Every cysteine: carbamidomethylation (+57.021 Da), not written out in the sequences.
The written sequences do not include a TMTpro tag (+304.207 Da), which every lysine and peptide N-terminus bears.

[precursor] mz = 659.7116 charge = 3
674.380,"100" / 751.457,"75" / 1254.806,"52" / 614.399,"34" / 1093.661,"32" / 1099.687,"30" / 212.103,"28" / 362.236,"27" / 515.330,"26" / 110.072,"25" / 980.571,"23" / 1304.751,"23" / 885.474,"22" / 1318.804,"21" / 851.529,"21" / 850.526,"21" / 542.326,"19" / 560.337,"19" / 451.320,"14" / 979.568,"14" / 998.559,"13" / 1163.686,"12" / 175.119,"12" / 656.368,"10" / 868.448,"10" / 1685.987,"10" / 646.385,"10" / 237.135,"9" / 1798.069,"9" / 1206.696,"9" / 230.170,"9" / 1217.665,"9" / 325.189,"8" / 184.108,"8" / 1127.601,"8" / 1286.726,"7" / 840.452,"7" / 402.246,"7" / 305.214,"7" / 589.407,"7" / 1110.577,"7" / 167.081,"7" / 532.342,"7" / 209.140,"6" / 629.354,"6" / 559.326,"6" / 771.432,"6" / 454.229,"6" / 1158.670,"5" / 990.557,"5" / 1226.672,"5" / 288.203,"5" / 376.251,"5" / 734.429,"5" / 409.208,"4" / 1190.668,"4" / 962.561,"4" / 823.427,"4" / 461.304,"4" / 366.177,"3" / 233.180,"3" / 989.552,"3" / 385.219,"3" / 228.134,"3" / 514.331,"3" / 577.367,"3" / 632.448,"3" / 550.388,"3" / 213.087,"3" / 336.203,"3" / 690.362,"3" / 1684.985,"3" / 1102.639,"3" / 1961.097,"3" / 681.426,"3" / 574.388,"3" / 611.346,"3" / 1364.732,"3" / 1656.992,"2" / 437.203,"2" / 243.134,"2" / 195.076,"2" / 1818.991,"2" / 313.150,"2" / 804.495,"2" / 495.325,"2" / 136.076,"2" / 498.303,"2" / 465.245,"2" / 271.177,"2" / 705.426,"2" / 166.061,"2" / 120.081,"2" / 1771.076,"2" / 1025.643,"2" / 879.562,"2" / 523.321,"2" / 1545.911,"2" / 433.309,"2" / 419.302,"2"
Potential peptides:
1. GPTNPNLEVHVLNLR	almost certain
Calculated mass: 1976.1128 Da; Precursor mass error: +0.1 ppm; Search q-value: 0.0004; Neutral mass: 1976.113 Da; Residues whose order the peaks leave open: P2-T3
Ions assigned:
mz,ion
175.119,y1
288.203,y2
402.246,y3
515.330,y4
614.399,y5
751.457,y6
850.526,y7
979.568,y8
1206.696,y10
362.236,b1
560.337,b3
674.380,b4
771.432,b5
885.474,b6
998.559,b7
1127.601,b8
1226.672,b9
271.177,y2-NH3
385.219,y3-NH3
498.303,y4-NH3
734.429,y6-NH3
1286.726,y11-NH3
542.326,b3-H2O
656.368,b4-H2O
868.448,b6-NH3
1110.577,b8-NH3
532.342,a3
646.385,a4
184.108,NP-CO internal
209.140,VH-CO internal
212.103,NP internal
228.134,NL internal
237.135,VH internal
243.134,LE internal
313.150,PTN internal
325.189,PNL internal
336.203,VHV internal
366.177,EVH internal
454.229,PNLE internal
465.245,EVHV internal
110.072,imm(H)
305.214,whole tag
851.529,y7 isotope

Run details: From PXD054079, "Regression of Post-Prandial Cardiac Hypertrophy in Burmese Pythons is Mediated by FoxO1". In terms of species, the sample is from Python bivittatus. Conditions of this sample: material: heart ventricle tissue; mixed: pooled feeding timepoints (TMT multiplex). enzyme=trypsin. MS used: Q Exactive HF-X. These are deconvoluted peaks, so an ion of higher charge, the precursor included, can appear at its 1+ m/z.